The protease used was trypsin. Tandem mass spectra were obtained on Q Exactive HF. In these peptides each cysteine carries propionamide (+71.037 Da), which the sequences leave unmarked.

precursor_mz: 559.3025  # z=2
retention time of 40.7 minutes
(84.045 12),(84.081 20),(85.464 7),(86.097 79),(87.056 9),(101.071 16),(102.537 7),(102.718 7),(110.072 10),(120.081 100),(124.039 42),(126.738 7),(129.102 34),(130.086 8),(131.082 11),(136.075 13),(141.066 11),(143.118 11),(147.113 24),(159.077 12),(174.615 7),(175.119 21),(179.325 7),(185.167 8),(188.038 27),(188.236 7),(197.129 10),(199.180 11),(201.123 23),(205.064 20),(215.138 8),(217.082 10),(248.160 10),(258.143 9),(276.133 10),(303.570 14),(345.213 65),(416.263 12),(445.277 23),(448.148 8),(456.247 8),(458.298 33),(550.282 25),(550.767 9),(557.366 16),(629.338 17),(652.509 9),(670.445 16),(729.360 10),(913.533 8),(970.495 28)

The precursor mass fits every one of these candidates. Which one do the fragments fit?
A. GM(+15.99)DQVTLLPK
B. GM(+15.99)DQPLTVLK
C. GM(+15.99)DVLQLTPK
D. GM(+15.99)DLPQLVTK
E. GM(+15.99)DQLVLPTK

Answer E: GM(+15.99)DQLVLPTK. Per candidate, the matched b and y ions number 5 for A, 5 for B, 5 for C, 4 for D and 9 for E.

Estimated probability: 99%
Marked peaks: 84.045 imm(Q-NH3) | 84.081 imm(K-NH3) | 86.097 imm(L/I) | 101.071 imm(Q) | 129.102 y1-H2O+ | 130.086 y1-NH3+ | 141.066 b2-CH4SO+ | 147.113 y1+ | 205.064 b2+ | 248.160 y2+ | 345.213 y3+ | 448.148 b4+ | 456.247 int(DQLV) | 458.298 y4+ | 557.366 y5+ | 670.445 y6+ | 913.533 y8+